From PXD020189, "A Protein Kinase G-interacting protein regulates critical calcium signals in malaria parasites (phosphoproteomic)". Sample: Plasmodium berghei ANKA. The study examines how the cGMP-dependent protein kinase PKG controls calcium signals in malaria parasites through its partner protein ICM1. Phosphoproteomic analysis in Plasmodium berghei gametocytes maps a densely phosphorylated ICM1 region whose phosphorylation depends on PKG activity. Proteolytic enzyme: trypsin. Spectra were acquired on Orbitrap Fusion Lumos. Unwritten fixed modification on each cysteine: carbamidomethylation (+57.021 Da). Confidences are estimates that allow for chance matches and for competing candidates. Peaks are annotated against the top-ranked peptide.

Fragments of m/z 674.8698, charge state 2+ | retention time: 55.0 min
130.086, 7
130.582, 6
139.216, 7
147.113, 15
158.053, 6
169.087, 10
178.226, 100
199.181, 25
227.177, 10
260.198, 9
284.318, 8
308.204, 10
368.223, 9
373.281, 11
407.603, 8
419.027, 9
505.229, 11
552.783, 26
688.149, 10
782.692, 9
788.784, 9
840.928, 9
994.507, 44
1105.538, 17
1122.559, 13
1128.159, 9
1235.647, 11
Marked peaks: y1 +K (147.113), y2 +L (260.198), y3 +L (373.281), y8 (994.507), y9 +Q (1122.559), y10 +L (1235.647), b2 +IL (227.177), y1-17 (130.086), y9-17 (1105.538), y9-18^2 (552.783), a2 (199.181)
Matches:
#1 ILQCCSTILLK - almost certain
Modifications: only the fixed ones; Calculated monoisotopic mass: 1347.7254 Da; Share of listed intensity explained: 45%; Protein: Merozoite organizing protein, putative (PBANKA_0818000, A0A509AIM0); Organism: Plasmodium berghei; Neutral mass: 1347.725 Da